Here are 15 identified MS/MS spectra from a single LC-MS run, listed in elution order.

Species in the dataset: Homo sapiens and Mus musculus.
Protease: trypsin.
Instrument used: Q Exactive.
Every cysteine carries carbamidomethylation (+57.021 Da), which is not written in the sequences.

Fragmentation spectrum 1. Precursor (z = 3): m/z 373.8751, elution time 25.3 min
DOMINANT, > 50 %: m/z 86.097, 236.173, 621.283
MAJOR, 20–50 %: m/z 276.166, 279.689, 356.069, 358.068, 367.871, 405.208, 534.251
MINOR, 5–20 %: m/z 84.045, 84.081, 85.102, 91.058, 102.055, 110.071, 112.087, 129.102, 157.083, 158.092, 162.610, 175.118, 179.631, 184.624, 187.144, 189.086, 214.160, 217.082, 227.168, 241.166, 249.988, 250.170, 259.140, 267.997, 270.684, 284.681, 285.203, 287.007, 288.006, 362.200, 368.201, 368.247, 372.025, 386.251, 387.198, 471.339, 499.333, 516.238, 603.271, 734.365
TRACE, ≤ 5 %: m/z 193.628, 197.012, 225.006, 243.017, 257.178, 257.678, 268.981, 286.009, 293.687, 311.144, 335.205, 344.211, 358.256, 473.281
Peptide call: RKTLSEETR, high
Monoisotopic mass: 1118.6044 Da
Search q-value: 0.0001
Measured neutral mass: 1118.603 Da
Peak annotations: y5 (621.283); imm(L/I) (86.097); y2 (276.166); y3 (405.208); y4 (534.251); precursor-H2O+++ (367.871); y1 (175.118); y5-H2O (603.271); precursor-NH3+++ (368.201); b4-H2O++ (241.166); b2 (285.203); a4 (471.339); b4 (499.333); b3 (386.251); imm(K-NH3) (84.081); imm(E) (102.055); imm(R-NH3) (112.087); internal-SE-CO (189.086); b3-H2O++ (184.624); y3-H2O (387.198); y4-H2O (516.238); b4++ (250.170); b5-H2O++ (284.681); internal-SE (217.082); imm(E-H2O) (84.045); y2-NH3 (259.140); y6 (734.365); y1-NH3 (158.092); a3 (358.256); b3++ (193.628); b5++ (293.687); y5++ (311.144)

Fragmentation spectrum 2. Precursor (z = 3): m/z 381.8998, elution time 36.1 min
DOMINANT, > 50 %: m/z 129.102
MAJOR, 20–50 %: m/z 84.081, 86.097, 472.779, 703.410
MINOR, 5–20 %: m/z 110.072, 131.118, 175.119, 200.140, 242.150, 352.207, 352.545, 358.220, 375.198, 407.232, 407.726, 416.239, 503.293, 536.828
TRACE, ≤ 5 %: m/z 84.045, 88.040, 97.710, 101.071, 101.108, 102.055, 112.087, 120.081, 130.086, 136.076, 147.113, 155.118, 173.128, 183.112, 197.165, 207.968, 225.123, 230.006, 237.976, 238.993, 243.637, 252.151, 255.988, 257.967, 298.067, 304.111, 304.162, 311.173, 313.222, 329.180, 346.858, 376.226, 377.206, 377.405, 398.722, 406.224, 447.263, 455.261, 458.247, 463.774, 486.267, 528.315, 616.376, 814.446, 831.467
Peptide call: AKLQSLKAER, high
Monoisotopic mass: 1142.6772 Da
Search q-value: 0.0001
Protein match: Sperm-associated antigen 5 (SPAG5, Q96R06)
Residues: 555-564
Measured neutral mass: 1142.678 Da
Peak annotations: y8++ (472.779); imm(L/I) (86.097); imm(K-NH3) (84.081); y6 (703.410); y3 (375.198); y7-NH3++ (407.726); y4 (503.293); y9++ (536.828); internal-LQ (242.150); y1 (175.119); y7-H2O++ (407.232); y9+++ (358.220); y7++ (416.239); y6++ (352.207); b2 (200.140); y8-H2O++ (463.774); imm(E-H2O) (84.045); y5 (616.376); y7 (831.467); b2-NH3 (183.112); internal-LQS (329.180); y2 (304.162); precursor-NH3+++ (376.226); b5 (528.315); imm(R-NH3) (112.087); y4++ (252.151); internal-LQS-H2O (311.173); y4-NH3++ (243.637); imm(Q) (101.071); imm(E) (102.055); b3 (313.222); y7-NH3 (814.446); imm(K) (101.108); y4-NH3 (486.267)

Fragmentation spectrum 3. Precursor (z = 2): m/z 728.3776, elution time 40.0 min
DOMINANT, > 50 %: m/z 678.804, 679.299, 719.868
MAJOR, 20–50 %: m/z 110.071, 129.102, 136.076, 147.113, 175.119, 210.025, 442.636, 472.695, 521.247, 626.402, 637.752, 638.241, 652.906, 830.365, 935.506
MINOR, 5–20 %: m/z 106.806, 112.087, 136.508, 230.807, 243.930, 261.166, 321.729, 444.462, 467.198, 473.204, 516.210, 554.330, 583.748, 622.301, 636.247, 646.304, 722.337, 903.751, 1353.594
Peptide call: KIIRDHGDMTNR, fairly high
Monoisotopic mass: 1454.7412 Da
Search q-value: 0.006
Measured neutral mass: 1454.741 Da
Peak annotations: precursor-NH3++ (719.868); imm(H) (110.071); y4 (521.247); y1 (175.119); y7 (830.365); b5 (626.402); b8 (935.506); y8++ (473.204); imm(R-NH3) (112.087)

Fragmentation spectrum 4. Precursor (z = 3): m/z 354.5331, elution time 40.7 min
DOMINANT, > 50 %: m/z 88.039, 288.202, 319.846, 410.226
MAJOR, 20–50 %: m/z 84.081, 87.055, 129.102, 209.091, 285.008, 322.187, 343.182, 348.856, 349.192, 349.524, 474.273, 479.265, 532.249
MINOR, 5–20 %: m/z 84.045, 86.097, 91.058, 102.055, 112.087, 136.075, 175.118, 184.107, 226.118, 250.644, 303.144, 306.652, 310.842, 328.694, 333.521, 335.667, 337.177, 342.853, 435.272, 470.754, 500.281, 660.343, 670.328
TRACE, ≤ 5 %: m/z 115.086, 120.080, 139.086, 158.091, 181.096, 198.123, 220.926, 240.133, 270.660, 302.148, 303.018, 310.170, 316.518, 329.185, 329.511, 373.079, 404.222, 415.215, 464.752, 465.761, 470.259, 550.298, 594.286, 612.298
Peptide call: NKYRPDLR, high
Monoisotopic mass: 1060.5778 Da
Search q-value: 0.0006
Measured neutral mass: 1060.577 Da
Peak annotations: y2 (288.202); y6++ (410.226); imm(D) (88.039); y7++ (474.273); imm(K-NH3) (84.081); precursor-NH3+++ iso2 (349.524); internal-YRPD (532.249); precursor-NH3+++ iso1 (349.192); precursor-NH3+++ (348.856); a1 (87.055); imm(L/I) (86.097); y1 (175.118); y4 (500.281); y5++ (328.694); b2-NH3 (226.118); y4++ (250.644); imm(R-NH3) (112.087); imm(Y) (136.075); y7-NH3++ (465.761); y7+++ (316.518); y1-NH3 (158.091)

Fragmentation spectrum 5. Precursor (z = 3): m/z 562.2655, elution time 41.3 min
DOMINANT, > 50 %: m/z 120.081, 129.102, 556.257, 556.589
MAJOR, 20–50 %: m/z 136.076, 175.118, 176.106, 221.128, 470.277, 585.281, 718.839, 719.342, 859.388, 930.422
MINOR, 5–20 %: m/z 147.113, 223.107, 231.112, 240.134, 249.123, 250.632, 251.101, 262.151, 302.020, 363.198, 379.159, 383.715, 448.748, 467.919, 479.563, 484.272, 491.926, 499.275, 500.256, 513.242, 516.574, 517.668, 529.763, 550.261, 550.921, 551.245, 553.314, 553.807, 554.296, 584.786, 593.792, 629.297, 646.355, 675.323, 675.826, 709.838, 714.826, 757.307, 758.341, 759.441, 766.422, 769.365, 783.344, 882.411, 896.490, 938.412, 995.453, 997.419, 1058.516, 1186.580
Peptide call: FTSYQKATEEHSTR, fairly high
Monoisotopic mass: 1683.7853 Da
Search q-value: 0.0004
Measured neutral mass: 1683.775 Da
Peak annotations: precursor-NH3+++ (556.589); imm(F) (120.081); a2 (221.128); y12++ iso1 (719.342); y12++ (718.839); y8 (930.422); y1 (175.118); y7 (859.388); imm(Y) (136.076); y10-NH3++ (585.281); y13++ (769.365); y9++ (529.763); b2 (249.123); y4 (500.256); y9 (1058.516); b2-H2O (231.112); y3 (363.198); y11++ iso1 (675.826); y10++ (593.792); internal-SY-CO (223.107); y10-H2O++ (584.786); y5 (629.297); y12-H2O++ (709.838); y11++ (675.323); y12+++ (479.563); y13+++ (513.242); y4++ (250.632); y6 (758.341); y10 (1186.580); internal-SYQ (379.159); internal-SY (251.101)

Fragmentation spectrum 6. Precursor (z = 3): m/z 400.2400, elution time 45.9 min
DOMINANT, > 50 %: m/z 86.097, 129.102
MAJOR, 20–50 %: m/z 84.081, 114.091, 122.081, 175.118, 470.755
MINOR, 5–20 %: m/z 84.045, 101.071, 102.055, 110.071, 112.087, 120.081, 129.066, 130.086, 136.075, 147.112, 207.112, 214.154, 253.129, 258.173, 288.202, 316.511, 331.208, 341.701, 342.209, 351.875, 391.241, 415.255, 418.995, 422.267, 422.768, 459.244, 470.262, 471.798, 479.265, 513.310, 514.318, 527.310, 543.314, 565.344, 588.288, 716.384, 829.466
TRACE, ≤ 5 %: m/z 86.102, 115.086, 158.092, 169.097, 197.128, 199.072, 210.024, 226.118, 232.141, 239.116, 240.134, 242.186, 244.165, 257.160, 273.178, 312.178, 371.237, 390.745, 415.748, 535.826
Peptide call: LKQIKEFHR, high
Monoisotopic mass: 1197.6982 Da
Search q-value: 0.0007
Measured neutral mass: 1197.698 Da
Peak annotations: imm(L/I) (86.097); imm(K-NH3) (84.081); y1 (175.118); y7-NH3++ (470.755); imm(Q) (101.071); imm(H) (110.071); y8++ (543.314); y7-H2O++ (470.262); imm(F) (120.081); imm(E-H2O) (84.045); imm(E) (102.055); y4 (588.288); y5 (716.384); imm(R-NH3) (112.087); y3 (459.244); y7++ (479.265); y6 (829.466); y1-NH3 (158.092); y2 (312.178); b2 (242.186)

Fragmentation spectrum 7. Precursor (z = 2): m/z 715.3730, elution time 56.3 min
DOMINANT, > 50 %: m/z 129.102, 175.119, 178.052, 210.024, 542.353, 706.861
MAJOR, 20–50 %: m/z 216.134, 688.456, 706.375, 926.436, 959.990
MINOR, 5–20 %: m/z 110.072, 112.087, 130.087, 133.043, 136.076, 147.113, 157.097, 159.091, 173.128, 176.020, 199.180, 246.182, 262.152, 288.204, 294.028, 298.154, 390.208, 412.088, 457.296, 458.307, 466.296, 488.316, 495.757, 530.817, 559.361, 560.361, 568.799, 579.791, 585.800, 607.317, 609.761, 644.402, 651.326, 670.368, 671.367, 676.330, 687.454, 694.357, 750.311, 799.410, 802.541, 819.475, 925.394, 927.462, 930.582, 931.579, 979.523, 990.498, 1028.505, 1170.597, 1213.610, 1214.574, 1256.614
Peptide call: KMGWKEGQGVGPR, high
Monoisotopic mass: 1428.7296 Da
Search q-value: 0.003
Measured neutral mass: 1428.731 Da
Peak annotations: precursor-NH3++ (706.861); y1 (175.119); precursor-H2O++ (706.375); b8-H2O (927.462); y12++ (651.326); imm(R-NH3) (112.087); y11 (1170.597); y7 (670.368); b11++ (579.791); y8 (799.410); y11++ (585.800); imm(W) (159.091)

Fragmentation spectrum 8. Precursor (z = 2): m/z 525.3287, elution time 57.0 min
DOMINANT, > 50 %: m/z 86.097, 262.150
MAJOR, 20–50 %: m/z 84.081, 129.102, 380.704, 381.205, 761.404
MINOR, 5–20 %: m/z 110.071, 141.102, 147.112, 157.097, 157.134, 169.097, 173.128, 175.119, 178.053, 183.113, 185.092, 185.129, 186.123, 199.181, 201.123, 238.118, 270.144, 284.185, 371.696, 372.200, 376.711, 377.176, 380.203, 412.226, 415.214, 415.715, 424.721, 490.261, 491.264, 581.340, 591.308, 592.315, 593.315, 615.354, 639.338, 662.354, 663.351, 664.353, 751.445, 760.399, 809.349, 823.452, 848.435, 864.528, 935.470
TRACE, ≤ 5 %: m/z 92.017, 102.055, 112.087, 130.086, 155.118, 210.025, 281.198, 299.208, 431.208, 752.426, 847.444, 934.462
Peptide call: GKIGLPHSIK, fairly high
Monoisotopic mass: 1048.6393 Da
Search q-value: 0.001
Measured neutral mass: 1048.643 Da
Peak annotations: imm(L/I) (86.097); y1-H2O (129.102); imm(K-NH3) (84.081); b2 (186.123); y7 (751.445); y8 (864.528); y5 (581.340); b2-NH3 (169.097); y1 (147.112); imm(H) (110.071); y1-NH3 (130.086); b3-H2O (281.198); b3 (299.208)

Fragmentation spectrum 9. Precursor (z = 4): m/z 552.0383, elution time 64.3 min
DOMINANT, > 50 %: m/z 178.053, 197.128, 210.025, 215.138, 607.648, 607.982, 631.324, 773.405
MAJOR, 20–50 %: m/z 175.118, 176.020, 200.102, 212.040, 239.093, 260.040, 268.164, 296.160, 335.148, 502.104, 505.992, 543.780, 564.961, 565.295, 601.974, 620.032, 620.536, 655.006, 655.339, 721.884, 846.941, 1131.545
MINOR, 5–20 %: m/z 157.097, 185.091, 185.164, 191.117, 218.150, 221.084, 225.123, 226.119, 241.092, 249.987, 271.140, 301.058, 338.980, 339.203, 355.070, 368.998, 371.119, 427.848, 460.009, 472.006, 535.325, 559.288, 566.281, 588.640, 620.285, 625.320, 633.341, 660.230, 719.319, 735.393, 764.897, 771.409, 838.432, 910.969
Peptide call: ELAAGAFGTKKPNADEMKQAK, fairly high
Monoisotopic mass: 2204.1260 Da
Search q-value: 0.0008
Protein match: Helicase-like transcription factor (HLTF, Q14527)
Residues: 979-999
Measured neutral mass: 2204.124 Da
Peak annotations: y17+++ iso1 (607.982); y17+++ (607.648); a2 (215.138); y14++ (773.405); y18+++ (631.324); y15+++ iso1 (565.295); y19+++ iso1 (655.339); b3-H2O (296.160); y15++ (846.941); internal-AAG (200.102); y10 (1131.545); y15+++ (564.961); y19+++ (655.006); y16+++ (588.640); y17++ (910.969); b2-H2O (225.123); y15-NH3++ (838.432); internal-AAGA (271.140); y10++ (566.281); y14-NH3++ (764.897); y2 (218.150)

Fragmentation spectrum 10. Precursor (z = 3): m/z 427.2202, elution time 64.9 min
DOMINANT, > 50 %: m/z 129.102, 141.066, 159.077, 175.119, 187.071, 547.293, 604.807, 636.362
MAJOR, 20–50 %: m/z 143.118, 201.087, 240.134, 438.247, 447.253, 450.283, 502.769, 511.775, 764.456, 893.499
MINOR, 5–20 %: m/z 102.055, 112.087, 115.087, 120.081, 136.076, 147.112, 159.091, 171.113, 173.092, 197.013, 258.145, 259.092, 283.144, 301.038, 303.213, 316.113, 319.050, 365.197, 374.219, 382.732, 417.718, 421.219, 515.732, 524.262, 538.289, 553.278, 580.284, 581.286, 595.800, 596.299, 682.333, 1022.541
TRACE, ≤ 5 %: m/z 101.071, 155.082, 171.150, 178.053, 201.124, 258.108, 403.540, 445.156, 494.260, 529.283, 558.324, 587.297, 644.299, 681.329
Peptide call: ADAEEKWFKR, high
Monoisotopic mass: 1278.6357 Da
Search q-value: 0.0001
Protein match: Serine/Arginine-related protein 53 (RSRC1, Q96IZ7)
Residues: 310-319
Measured neutral mass: 1278.639 Da
Peak annotations: y8++ (547.293); y9++ (604.807); a2 (159.077); y4 (636.362); b2 (187.071); y1 (175.119); y7-H2O++ (502.769); y3 (450.283); y6++ (447.253); y6-H2O++ (438.247); internal-EK-H2O (240.134); y7++ (511.775); y5 (764.456); y6 (893.499); internal-AE (201.087); internal-AE-CO (173.092); y5++ (382.732); imm(E) (102.055); y9-NH3++ (596.299); y2 (303.213); y9-H2O++ (595.800); internal-DAE (316.113); imm(F) (120.081); y8-H2O++ (538.289); y8+++ (365.197); imm(W) (159.091); y7 (1022.541); internal-EK (258.145); precursor-H2O+++ (421.219); imm(R-NH3) (112.087); internal-EE (259.092); y5-NH3++ (374.219); b3 (258.108); y9+++ (403.540); internal-DAEE (445.156)

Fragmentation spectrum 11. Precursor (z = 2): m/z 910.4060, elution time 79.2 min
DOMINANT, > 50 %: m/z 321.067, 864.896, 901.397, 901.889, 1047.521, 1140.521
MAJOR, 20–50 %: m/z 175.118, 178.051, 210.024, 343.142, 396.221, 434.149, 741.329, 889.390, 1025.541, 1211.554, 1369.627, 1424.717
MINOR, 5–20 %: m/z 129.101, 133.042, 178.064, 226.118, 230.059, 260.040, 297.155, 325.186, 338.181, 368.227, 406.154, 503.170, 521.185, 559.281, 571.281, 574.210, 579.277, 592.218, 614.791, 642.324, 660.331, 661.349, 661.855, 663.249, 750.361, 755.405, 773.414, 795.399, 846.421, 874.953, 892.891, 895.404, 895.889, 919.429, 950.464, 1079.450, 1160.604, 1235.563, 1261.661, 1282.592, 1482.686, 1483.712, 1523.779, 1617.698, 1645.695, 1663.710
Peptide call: CCISAAPYRGVSCYR, high
Monoisotopic mass: 1818.7964 Da
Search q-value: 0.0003
Protein match: Keratin, type II cuticular Hb5 (KRT85, P78386)
Residues: 32-46
Measured neutral mass: 1818.797 Da
Peak annotations: precursor-NH3++ (901.889); y9-NH3 (1140.521); precursor-H2O++ (901.397); b2 (321.067); y1 (175.118); y12-NH3 (1369.627); b3 (434.149); y10-NH3 (1211.554); y6 (741.329); y11-NH3 (1282.592); y13-NH3 (1482.686); a14 (1617.698); b14 (1645.695); y9++ (579.277); b4 (521.185); b5-H2O (574.210); b6 (663.249); y10++ (614.791); y2 (338.181); y13++ (750.361); b4-H2O (503.170); a1 (133.042); b5 (592.218); b11 (1235.563); a3 (406.154)

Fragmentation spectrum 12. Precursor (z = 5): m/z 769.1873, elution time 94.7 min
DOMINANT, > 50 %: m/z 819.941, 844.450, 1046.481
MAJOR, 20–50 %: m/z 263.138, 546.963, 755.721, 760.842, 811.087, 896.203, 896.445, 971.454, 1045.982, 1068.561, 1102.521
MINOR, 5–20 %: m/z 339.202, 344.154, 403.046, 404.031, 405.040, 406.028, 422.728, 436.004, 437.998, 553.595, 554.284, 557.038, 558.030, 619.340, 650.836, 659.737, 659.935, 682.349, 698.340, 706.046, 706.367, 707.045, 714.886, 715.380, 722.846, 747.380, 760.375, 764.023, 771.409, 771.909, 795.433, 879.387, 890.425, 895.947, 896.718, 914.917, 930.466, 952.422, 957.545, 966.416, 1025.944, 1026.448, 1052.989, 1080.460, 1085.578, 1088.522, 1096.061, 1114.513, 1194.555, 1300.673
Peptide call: VYYSYSQISHKHNVPDDGLPLQSQQLPQSGKEAK, fairly high
Monoisotopic mass: 3840.9071 Da
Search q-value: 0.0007
Protein match: Tuftelin-interacting protein 11 (TFIP11, Q9UBB9)
Residues: 278-311
Measured neutral mass: 3840.900 Da
Peak annotations: y8 (844.450); y15++ (819.941); b18++ iso1 (1046.481); b19++ (1102.521); y15+++ (546.963); b18++ (1045.982); b2 (263.138); y20++ (1068.561); y8++ (422.728); internal-PLQ (339.202); internal-PLQSQQ (682.349); y13-NH3++ (706.367); y9 (957.545); y6 (619.340); y13++ (714.886); y12++ (650.836); y12 (1300.673); y10 (1085.578); internal-QSQ (344.154); y14++ iso1 (771.909); y14++ (771.409)

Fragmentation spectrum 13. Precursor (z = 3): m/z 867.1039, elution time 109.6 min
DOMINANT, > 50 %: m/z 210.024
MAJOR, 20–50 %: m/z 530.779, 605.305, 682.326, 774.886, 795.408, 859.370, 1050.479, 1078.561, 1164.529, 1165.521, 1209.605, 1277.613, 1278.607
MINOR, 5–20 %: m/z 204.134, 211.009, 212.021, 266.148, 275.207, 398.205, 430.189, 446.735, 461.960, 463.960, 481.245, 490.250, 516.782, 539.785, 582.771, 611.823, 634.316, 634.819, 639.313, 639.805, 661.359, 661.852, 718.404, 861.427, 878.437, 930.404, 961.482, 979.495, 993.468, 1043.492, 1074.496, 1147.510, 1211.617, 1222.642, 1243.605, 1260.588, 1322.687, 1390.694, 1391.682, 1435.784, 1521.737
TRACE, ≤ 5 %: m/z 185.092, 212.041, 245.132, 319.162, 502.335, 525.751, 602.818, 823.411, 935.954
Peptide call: GRPNAADLPSVMLLNGDCSENLKK, high
Monoisotopic mass: 2598.2894 Da
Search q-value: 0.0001
Protein match: Clustered mitochondria protein homolog (Cluh, A0A0R4J140)
Residues: 28-51
Measured neutral mass: 2598.290 Da
Peak annotations: b8 (795.408); b11-H2O++ (530.779); y10 (1164.529); b11 (1078.561); b12 (1209.605); y11 iso1 (1278.607); b12++ (605.305); y11 (1277.613); y9 (1050.479); b7 (682.326); b10-H2O (961.482); b13 (1322.687); b11++ (539.785); b10-H2O++ (481.245); b10 (979.495); y7 (878.437); b13++ (661.852); y12 (1390.694); y10-NH3 (1147.510); b17++ (861.427); b8++ (398.205); y6 (718.404); y11-NH3 (1260.588); b10++ (490.250); b9++ (446.735); y13 (1521.737); b14 (1435.784); y8 (993.468); y10++ (582.771); y2 (275.207); y11++ (639.313); y9++ (525.751); internal-ML (245.132); internal-PS (185.092); y4 (502.335)

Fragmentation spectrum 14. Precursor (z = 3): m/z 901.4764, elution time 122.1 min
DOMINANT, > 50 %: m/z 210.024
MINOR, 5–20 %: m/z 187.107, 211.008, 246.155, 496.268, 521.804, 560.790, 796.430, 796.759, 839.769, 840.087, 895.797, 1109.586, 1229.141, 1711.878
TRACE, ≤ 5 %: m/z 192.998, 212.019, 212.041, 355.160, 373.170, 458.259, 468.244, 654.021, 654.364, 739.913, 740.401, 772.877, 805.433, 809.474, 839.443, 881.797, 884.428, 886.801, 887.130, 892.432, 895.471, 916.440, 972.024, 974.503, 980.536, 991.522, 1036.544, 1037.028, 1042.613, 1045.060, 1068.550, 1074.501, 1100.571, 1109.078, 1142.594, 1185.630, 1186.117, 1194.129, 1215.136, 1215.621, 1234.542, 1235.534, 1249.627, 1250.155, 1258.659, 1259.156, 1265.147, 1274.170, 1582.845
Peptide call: SVEGLQEGSVLRVVEEPYTVREAR, fairly high
Monoisotopic mass: 2701.4035 Da
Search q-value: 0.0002
Measured neutral mass: 2701.407 Da
Peak annotations: y8++ (496.268); y2 (246.155); b22++ (1229.141); y21+++ iso1 (796.759); y9++ (560.790); precursor-NH3+++ (895.797); b2 (187.107); y21+++ (796.430); y19++ iso1 (1109.586); b16 (1711.878); y19-NH3++ (1100.571); y22+++ (839.443); y22++ iso1 (1259.156); precursor-H2O+++ (895.471); y17++ (980.536); b4 (373.170); y18-NH3++ (1036.544); y21++ (1194.129); y19++ (1109.078); b19++ (1037.028); y17-NH3++ (972.024); b15 (1582.845); y18++ (1045.060); y22-NH3++ (1250.155); y22++ (1258.659); b4-H2O (355.160); y10 (1249.627); y8-NH3 (974.503); y8 (991.522); b5-H2O (468.244); y21-NH3++ (1185.630)

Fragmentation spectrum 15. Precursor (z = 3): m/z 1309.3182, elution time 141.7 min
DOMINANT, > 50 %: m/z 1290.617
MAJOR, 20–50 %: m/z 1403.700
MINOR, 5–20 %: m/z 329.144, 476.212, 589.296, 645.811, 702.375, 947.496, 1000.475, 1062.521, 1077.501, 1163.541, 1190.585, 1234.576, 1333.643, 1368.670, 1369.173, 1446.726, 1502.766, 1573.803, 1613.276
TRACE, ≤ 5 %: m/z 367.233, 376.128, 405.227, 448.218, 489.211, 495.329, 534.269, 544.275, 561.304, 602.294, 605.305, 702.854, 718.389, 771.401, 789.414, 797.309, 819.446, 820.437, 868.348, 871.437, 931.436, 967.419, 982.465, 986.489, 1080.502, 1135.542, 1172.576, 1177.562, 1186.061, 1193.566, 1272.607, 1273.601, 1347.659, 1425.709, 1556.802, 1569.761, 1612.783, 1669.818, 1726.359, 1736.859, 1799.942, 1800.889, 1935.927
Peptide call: DAAAFLLSCQIPGLVKDCTEYAVLPMDGATLAEVMR, high
Monoisotopic mass: 3924.9134 Da
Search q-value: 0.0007
Protein match: Clustered mitochondria protein homolog (Cluh, Q5SW19)
Residues: 747-782
Measured neutral mass: 3924.933 Da
Peak annotations: y12 (1290.617); y13 (1403.700); y9 (947.496); y25++ iso1 (1369.173); b11 (1190.585); b6 (589.296); b7 (702.375); y14 (1502.766); y12++ (645.811); b5 (476.212); y10 (1062.521); y25++ (1368.670); b4 (329.144); b10 (1077.501); y15 (1573.803); y29++ iso1 (1613.276); b8 (789.414); y11 (1193.566); y5 (605.305); internal-LSCQ (489.211); y3 (405.227); y16 (1736.859); y6 (718.389); y12-H2O iso1 (1273.601); b11-H2O (1172.576); y4 (534.269); y12-H2O (1272.607); internal-PGLV (367.233); b8-H2O (771.401); b9-H2O (931.436); a6 (561.304); b17 (1799.942); internal-PGLVK (495.329); internal-SCQ (376.128); b15 (1556.802); y29++ (1612.783); a5 (448.218)